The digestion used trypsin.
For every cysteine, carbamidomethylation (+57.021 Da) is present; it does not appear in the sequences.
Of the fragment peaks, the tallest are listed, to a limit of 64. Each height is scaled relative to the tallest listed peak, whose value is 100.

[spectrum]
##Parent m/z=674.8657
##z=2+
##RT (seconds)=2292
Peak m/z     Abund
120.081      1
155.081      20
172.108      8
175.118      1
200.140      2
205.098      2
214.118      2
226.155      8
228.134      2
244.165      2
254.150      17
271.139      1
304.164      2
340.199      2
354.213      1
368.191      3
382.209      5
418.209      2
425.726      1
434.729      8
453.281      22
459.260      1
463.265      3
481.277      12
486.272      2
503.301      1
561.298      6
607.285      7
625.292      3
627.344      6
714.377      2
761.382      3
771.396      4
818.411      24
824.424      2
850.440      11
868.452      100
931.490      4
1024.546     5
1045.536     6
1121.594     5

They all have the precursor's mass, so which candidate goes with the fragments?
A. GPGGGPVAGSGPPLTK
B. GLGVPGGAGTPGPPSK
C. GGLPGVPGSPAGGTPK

C, sequence GGLPGVPGSPAGGTPK. b and y ions that find a matching peak: 1 for A, 6 for B and 13 for C.

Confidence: 99%
Fragment assignments: int PG = 155.081; a(3) = 200.140; y(2)-H2O = 226.155; b(3) = 228.134; y(2) = 244.165; int PGV = 254.150; a(5) = 354.213; b(5) = 382.209; y(10)-H2O++ = 425.726; y(10)++ = 434.729; a(6) = 453.281; y(5) = 459.260; b(6)-H2O = 463.265; b(6) = 481.277; y(13)++ = 561.298; y(7) = 627.344; y(8) = 714.377; y(9) = 771.396; y(10)-H2O = 850.440; y(10) = 868.452; y(12) = 1024.546; y(13) = 1121.594